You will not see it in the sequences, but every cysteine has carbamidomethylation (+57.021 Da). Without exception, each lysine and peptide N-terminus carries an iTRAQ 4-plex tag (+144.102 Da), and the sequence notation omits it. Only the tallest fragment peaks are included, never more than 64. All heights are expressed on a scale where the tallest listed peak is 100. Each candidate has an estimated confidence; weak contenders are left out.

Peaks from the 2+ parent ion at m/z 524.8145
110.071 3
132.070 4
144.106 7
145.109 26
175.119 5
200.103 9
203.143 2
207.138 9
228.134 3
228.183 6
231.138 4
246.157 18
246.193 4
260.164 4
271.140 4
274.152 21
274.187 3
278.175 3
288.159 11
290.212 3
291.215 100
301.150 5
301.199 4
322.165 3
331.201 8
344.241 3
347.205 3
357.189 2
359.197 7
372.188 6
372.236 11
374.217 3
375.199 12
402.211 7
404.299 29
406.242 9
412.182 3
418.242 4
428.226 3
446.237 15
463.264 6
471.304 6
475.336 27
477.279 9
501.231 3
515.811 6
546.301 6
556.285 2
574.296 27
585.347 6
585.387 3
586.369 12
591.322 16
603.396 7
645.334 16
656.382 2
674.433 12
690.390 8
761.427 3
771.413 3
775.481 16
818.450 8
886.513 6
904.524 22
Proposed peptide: ETAQALK
Match probability: 0.70
Close rivals: ETAQAIK (0.30)
Neutral mass: 1047.614 Da
Peak identities, taking the likeliest candidate:
  145.109 cleaved tag
  200.103 internal AQ
  246.157 a1
  271.140 internal AQA
  274.152 b1
  274.187 y1-NH3
  291.215 y1
  301.150 internal TAQ
  347.205 a2
  357.189 b2-H2O
  372.188 internal TAQA
  375.199 b2
  404.299 y2
  418.242 a3
  428.226 b3-H2O
  446.237 b3
  475.336 y3
  515.811 p-H2O^2
  546.301 a4
  556.285 b4-H2O
  574.296 b4
  585.387 y4-H2O
  586.369 y4-NH3
  603.396 y4
  645.334 b5
  674.433 y5
  775.481 y6

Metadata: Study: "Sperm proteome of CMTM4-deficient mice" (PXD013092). Organism: Mus musculus. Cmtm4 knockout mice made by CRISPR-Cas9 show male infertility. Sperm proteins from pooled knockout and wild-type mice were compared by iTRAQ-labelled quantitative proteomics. Proteins were cut into peptides with trypsin. The mass spectrometer used for acquisition was Q Exactive.